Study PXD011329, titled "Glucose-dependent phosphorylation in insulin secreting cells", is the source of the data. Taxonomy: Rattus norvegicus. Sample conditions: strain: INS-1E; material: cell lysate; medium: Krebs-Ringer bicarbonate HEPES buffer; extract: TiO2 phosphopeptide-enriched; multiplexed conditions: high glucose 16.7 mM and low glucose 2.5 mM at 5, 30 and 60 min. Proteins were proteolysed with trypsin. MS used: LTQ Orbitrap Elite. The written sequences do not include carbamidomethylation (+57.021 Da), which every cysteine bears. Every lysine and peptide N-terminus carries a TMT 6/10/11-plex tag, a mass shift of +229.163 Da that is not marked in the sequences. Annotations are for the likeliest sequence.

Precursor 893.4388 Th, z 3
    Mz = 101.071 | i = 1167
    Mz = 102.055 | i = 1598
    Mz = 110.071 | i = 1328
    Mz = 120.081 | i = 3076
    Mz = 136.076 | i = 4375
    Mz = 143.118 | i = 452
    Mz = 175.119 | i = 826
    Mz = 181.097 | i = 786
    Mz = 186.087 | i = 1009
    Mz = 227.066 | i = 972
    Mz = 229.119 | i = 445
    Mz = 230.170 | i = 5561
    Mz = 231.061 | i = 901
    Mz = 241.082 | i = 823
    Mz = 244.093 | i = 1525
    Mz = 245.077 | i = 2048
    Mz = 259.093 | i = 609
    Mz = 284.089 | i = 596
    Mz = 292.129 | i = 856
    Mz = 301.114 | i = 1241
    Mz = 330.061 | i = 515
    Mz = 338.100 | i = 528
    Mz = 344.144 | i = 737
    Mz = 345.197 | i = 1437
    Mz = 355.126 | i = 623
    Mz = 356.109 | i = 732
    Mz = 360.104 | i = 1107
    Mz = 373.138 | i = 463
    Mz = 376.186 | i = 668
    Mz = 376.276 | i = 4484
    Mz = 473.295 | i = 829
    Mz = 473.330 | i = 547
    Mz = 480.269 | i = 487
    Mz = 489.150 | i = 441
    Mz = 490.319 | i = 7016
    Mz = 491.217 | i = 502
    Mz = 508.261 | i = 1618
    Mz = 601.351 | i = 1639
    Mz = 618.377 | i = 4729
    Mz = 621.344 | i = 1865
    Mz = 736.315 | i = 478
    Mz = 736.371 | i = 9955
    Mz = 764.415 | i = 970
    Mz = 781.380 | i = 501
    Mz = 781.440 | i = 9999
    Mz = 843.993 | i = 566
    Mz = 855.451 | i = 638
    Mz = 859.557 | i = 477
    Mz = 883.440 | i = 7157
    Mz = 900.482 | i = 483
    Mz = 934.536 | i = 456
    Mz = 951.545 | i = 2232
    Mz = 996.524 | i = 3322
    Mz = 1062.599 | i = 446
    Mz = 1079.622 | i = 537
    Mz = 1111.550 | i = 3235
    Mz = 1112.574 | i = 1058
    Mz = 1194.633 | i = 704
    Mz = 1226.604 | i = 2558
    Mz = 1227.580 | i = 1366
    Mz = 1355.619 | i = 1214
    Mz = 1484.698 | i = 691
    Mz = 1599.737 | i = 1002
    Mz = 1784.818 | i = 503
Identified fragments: 376.276 -> y1 +K, 490.319 -> y2 +N, 618.377 -> y3 +Q, 781.440 -> y4 +Y, 951.545 -> y6 +GI, 1194.633 -> y8 +DQ, 345.197 -> b1 +D, 508.261 -> b2 +Y, 621.344 -> b3 +L, 736.371 -> b4 +D, 883.440 -> b5 +F, 996.524 -> b6 +L, 1111.550 -> b7 +D, 1355.619 -> b9 +DE, 473.295 -> y2-NH3, 601.351 -> y3-NH3, 764.415 -> y4-NH3, 480.269 -> a2, 855.451 -> a5, 186.087 -> int QG, 227.066 -> int DE-H2O, 229.119 -> int LD, 231.061 -> int DD, 241.082 -> int EE-H2O, 244.093 -> int DQ, 245.077 -> int DE, 259.093 -> int EE, 292.129 -> int YQ, 301.114 -> int DQG, 344.144 -> int LDD, 355.126 -> int EDQ-H2O, 360.104 -> int DDE, 373.138 -> int EDQ, 376.186 -> int LDF, 489.150 -> int DDEE, 491.217 -> int DFLD, 101.071 -> imm. Q, 102.055 -> imm. E, 120.081 -> imm. F, 136.076 -> imm. Y, 230.170 -> cleaved tag
Putative IDs:
1. DYLDFLDDEEDQGIYQNK [near certain]
Molecular formula: C113[13C]8H178N24[15N]2O42
Monoisotopic mass: 2677.2801 Da
Precursor mass error: +5.4 ppm
Backbone bonds with an ion: 14 of 17